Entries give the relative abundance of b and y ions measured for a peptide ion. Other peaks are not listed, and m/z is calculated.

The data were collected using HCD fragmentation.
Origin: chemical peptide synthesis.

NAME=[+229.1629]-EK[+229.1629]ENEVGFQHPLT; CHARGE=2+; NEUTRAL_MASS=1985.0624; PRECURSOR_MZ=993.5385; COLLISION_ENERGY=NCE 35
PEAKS
1656.87; 5 = b10 / 1519.82; 29 = b9 / 1391.76; 19 = b8 / 1244.69; 15 = b7 / 1187.67; 17 = b6 / 1088.60; 23 = b5 / 959.56; 8 = b4 / 934.01; 6 = b12++ / 898.48; 1 = y8 / 877.47; 6 = b11++ /
845.51; 8 = b3 / 828.94; 36 = b10++ / 799.41; 3 = y7 / 760.41; 100 = b9++ / 742.39; 1 = y6 / 716.47; 6 = b2 / 696.38; 44 = b8++ / 622.85; 37 = b7++ / 594.34; 17 = b6++ / 467.26; 8 = y4 /
359.21; 4 = b1 / 330.20; 27 = y3 / 233.15; 5 = y2
END

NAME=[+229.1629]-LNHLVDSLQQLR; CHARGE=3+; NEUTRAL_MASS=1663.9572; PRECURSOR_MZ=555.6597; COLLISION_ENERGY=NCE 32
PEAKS
1071.62; 7 = y9 / 958.53; 67 = y8 / 921.54; 1 = b6 / 859.46; 72 = y7 / 744.44; 34 = y6 / 707.44; 6 = b4 / 689.39; 2 = b10++ / 657.40; 9 = y5 / 625.36; 3 = b9++ / 594.36; 95 = b3 /
561.33; 1 = b8++ / 544.32; 20 = y4 / 504.79; 9 = b7++ / 461.27; 23 = b6++ / 457.30; 32 = b2 / 416.26; 6 = y3 / 403.76; 15 = b5++ / 354.22; 55 = b4++ / 343.25; 2 = b1 / 297.68; 100 = b3++ /
288.20; 3 = y2 / 175.12; 7 = y1
END

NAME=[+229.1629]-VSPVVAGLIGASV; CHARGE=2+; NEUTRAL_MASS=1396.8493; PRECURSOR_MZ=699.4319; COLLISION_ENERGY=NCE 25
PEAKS
1193.75; 7 = b11 / 1122.71; 14 = b10 / 1065.69; 45 = b9 / 952.60; 97 = b8 / 839.52; 100 = b7 / 782.50; 31 = b6 / 711.46; 28 = b5 / 687.40; 3 = y8 / 616.37; 3 = y7 / 612.39; 14 = b4 /
446.26; 24 = y5 / 333.18; 17 = y4 / 276.16; 7 = y3 / 205.12; 28 = y2
END